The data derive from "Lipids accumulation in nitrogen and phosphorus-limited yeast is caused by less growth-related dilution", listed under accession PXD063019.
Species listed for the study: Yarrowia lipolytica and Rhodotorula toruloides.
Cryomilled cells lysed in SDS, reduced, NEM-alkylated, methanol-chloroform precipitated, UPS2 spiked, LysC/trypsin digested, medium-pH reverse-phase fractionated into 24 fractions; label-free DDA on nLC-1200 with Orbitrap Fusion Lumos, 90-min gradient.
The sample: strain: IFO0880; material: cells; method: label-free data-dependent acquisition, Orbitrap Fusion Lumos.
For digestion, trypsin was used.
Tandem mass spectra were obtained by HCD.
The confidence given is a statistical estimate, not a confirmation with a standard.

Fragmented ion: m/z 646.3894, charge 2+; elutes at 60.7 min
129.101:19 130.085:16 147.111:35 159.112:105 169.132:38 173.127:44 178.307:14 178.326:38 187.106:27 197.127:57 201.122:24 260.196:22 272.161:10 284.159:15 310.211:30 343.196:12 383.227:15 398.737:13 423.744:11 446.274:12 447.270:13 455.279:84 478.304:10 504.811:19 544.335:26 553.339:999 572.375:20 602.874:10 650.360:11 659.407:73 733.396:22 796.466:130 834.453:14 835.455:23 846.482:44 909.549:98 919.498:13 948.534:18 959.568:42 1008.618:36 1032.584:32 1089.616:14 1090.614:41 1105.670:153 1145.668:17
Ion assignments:
y1: 147.111
y2: 260.196
y6: 572.375
y7: 659.407
y8: 796.466
y8^2: 398.737
y9: 909.549
y9^2: 455.279
y10: 1008.618
y10^2: 504.811
y11: 1105.670
y11^2: 553.339
y12^2: 602.874
b2: 187.106
b3: 284.159
b4: 383.227
b10: 919.498
b11: 1032.584
b12: 1145.668
y1-H2O: 129.101
y1-NH3: 130.085
y9-H2O^2: 446.274
y11-H2O^2: 544.335
b5-H2O: 478.304
a2: 159.112
int VP-CO: 169.132
int VP: 197.127
int PVL: 310.211
int PVLH: 447.270
Ranking: {"SVPVLHSGAALLK": "firm"}
Modified residues: none
Elemental formula: C59H102N16O16
Monoisotopic mass: 1290.7660 Da
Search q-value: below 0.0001
Peptide ends: one end was not made by the enzyme